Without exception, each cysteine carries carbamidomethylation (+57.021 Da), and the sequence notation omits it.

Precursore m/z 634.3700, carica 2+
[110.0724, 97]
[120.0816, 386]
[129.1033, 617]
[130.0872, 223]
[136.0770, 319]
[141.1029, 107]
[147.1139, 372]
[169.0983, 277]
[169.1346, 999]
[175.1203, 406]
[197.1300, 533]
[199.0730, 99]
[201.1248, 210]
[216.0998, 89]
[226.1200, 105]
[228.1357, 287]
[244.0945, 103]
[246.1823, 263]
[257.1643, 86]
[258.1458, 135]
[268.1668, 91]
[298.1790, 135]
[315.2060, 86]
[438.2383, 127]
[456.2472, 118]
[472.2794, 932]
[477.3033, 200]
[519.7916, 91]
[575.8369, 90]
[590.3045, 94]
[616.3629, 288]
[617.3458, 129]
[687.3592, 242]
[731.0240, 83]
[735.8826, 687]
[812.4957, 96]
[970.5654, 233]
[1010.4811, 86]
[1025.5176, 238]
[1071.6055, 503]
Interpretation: PVTSAVQIPEVK [0.99]
Elemental formula: C57H98N14O18; Calculated mass: 1266.7184 Da; Matched intensity: 56%; Cleavages seen: 6 of 11; From protein: Zinc finger RNA-binding protein (ZFR, Q96KR1); Residues: 530-541
Annotation:
169.13 a2
472.28 y4
129.10 y1-H2O
197.13 b2
1071.61 y10
147.11 y1
228.14 int VQ
246.18 y2
970.57 y9
130.09 y1-NH3
201.12 int VT
258.15 int SAV
298.18 b3
438.24 b5-H2O
456.25 b5
812.50 y7

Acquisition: The sample under study is from Homo sapiens. Fragment ions were generated by HCD.